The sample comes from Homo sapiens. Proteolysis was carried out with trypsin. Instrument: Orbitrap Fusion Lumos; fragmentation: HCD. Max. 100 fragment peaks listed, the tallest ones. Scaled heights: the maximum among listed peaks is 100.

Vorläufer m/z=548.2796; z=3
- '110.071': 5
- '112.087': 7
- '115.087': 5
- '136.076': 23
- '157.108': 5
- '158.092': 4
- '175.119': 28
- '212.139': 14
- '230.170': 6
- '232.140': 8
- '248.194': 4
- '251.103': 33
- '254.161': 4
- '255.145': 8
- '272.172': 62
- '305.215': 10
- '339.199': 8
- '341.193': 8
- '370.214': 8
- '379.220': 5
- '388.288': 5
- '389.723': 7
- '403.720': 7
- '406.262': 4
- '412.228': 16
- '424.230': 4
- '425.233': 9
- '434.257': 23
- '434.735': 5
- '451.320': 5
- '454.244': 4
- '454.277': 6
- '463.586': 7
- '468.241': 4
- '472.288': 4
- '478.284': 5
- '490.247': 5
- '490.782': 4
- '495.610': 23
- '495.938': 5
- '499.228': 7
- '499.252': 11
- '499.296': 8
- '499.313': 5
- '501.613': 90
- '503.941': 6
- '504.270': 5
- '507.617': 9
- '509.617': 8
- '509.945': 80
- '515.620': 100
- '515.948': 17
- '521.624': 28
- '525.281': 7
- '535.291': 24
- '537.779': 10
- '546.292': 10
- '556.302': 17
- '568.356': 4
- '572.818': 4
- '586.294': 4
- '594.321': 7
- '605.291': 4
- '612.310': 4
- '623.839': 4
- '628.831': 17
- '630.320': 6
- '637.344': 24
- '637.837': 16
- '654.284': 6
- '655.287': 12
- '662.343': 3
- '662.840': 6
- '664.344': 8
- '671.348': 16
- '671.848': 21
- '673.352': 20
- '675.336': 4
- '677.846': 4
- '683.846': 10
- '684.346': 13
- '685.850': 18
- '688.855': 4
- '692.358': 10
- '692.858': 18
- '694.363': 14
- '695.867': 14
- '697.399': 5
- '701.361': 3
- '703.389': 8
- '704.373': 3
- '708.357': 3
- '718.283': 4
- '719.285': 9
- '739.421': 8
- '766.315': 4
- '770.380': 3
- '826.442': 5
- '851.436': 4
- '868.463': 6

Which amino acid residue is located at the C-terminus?
Arginine, written R.

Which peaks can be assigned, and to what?
y1 = 175.119, y2 = 272.172, y5 = 708.357, y9++ = 605.291, b1 = 434.257, b3++ = 339.199, b4++ = 403.720, b5++ = 468.241, b6++ = 546.292, y1-H2O = 157.108, y1-NH3 = 158.092, y2-H2O = 254.161, y2-NH3 = 255.145, y3-H3PO4 = 341.193, y4-H3PO4 = 454.277, y6-H3PO4 = 739.421, y6-H3PO4++ = 370.214, y7-H3PO4 = 868.463, y7-H3PO4++ = 434.735, y9-H3PO4++ = 556.302, b6-NH3++ = 537.779, b7-NH3++ = 594.321, b8-H3PO4++ = 637.344, a1 = 406.262, precursor-H3PO4+++ = 515.620, immonium R-NH3 = 112.087, intact tag = 305.215

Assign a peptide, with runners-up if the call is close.
1. (+304.21)-ESREERLS(+79.97)PR: 99%

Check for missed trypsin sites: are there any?
No cut occurred after R3 and R6, so the count is 2.

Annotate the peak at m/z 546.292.
The peak at m/z 546.292 comes from b6++, that is, the first 6 residues (ESREER), charge 2+.